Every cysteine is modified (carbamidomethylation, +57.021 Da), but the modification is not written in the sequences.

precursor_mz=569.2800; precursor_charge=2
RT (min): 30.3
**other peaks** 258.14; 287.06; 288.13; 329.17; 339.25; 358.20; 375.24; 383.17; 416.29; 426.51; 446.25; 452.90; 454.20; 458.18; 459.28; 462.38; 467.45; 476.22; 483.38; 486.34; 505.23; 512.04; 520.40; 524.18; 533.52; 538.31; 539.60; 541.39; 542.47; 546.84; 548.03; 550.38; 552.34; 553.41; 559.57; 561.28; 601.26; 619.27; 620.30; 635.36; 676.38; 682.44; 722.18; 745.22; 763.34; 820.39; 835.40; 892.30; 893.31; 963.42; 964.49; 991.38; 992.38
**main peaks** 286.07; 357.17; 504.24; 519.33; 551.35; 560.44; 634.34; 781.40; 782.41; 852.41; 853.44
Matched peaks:
y2 288.13
y3 375.24
y4 462.38
y5 519.33
y6 634.34
y7 781.40
y8 852.41
y9++ 483.38
b3 286.07
b4 357.17
b5 504.24
b6 619.27
b7 676.38
b10 963.42
y8-NH3 835.40
b4-H2O 339.25
b6-H2O 601.26
b8-H2O 745.22
a3 258.14
a4 329.17
a5 476.22
precursor-H2O++ 560.44
b5 isotope 505.23
y5 isotope 520.40
b6 isotope 620.30
y6 isotope 635.36
y7 isotope 782.41
y8 isotope 853.44
b10 isotope 964.49
Proposed sequence: DGLAFDGSSIR
Confidence: 99%
Intensity explained: 76%
Bonds covered: 9 of 10
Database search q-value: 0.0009
Protein: Glutamine synthetase (glnA1, P9WN39)
Taxon: Mycobacterium tuberculosis
Termini: one end was not made by the enzyme
Order taken from the database: D1-G2

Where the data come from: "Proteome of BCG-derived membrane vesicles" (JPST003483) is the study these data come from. Sample species: Mycobacterium tuberculosis variant bovis BCG. The sample: strain: BCG; material: membrane vesicles; extract: SDS-PAGE in-gel tryptic digest. The enzyme used for digestion was trypsin. Acquisition was done on LTQ Orbitrap Velos Pro. Low-resolution MS/MS; allow 0.5 m/z on fragment masses.